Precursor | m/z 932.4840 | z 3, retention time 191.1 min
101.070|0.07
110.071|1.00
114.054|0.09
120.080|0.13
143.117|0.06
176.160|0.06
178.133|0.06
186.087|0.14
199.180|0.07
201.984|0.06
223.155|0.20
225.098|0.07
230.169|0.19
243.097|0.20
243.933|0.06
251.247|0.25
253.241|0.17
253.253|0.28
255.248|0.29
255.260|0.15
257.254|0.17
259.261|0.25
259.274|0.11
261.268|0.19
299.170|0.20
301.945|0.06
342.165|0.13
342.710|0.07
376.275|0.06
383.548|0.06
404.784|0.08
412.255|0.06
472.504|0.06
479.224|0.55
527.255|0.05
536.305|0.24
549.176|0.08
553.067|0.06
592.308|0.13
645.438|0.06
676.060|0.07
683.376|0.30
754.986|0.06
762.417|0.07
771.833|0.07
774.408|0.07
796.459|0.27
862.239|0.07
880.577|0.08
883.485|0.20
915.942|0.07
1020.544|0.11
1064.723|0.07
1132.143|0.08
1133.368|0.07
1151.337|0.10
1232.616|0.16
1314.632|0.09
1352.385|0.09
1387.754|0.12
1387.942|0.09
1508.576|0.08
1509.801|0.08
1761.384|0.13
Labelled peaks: {"y1": 376.275, "y2": 536.305, "y3": 683.376, "y4": 796.459, "y5": 883.485, "y6": 1020.544, "y8": 1232.616, "b1": 114.054, "b2": 243.097, "b3": 342.165, "b4": 479.224, "b5": 592.308, "b7": 762.417, "int. GQ": 186.087, "int. HS": 225.098, "int. IGQ": 299.170, "int. IIGQ": 412.255, "immonium Q": 101.070, "immonium H": 110.071, "immonium F": 120.080, "cleaved tag": 230.169}
Peptide call: [Acetyl]-AEVHIIGQILGADGFPDHSLFC[Carbamidomethyl]K[TMT6plex] [0.99]
PTMs: acetylation on the N-terminus, carbamidomethylation on C22 and a TMT 6/10/11-plex tag on K23; Chemical formula: C124[13C]4H196N31[15N]O36S; Calculated mass: 2794.4315 Da; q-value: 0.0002

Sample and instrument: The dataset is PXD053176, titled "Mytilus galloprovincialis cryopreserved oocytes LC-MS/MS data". The sample was prepared from Mytilus galloprovincialis. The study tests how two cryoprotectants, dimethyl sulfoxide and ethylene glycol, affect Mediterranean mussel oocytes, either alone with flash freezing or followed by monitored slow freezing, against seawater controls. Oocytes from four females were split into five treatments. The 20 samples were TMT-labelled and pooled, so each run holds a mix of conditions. The sample: material: oocytes; multiplexed conditions: seawater control, DMSO 1.5 M, ethylene glycol 1.5 M, each cryoprotectant with flash freezing or monitored slow freezing; fraction: 5. Digestion: trypsin. For these measurements the instrument was LTQ Orbitrap Elite.